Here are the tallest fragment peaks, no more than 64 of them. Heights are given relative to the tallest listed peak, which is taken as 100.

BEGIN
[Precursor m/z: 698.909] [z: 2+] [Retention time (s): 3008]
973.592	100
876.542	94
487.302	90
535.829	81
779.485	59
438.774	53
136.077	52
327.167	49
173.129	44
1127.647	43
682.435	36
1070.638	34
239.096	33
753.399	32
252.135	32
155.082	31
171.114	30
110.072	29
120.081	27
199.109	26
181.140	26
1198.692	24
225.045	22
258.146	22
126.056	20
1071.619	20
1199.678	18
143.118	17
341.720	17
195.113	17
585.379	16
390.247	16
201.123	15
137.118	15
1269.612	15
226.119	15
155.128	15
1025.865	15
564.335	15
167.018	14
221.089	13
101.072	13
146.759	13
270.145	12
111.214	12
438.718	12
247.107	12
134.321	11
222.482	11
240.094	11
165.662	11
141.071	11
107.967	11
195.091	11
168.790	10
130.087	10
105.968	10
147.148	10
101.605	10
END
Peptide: TPAGPPPPPPPPLR(+6)
Reliability: 99%
Modified residues: a heavy SILAC label on R14 | Chemical formula: C60[13C]6H103N17O16 | Cleavages seen: 9 of 13 | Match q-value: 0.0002 | Organism: Homo sapiens | Observed mass: 1395.803 Da
Ions assigned: int GP at 155.082; a2 at 171.114; y1 at 181.140; int PP at 195.113; b2 at 199.109; int PAG at 226.119; b3-H2O at 252.135; b3 at 270.145; b4 at 327.167; y7²⁺ at 390.247; y8²⁺ at 438.774; y9²⁺ at 487.302; y10²⁺ at 535.829; y11²⁺ at 564.335; y5 at 585.379; y6 at 682.435; y7 at 779.485; y8 at 876.542; y9 at 973.592; y10 at 1070.638; y11 at 1127.647; y12 at 1198.692

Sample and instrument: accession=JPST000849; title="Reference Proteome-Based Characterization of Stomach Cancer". Sample: Homo sapiens. Gastric cancer cell lysates mixed with a heavy SILAC-labelled reference proteome, digested, peptides fractionated, and fractions analysed by LC-MS/MS on a Q Exactive. Sample details: strain: SNU-16; material: cells; health: stomach cancer; fraction: fraction 6. Cleavage enzyme: trypsin. Acquisition: HCD on Q Exactive.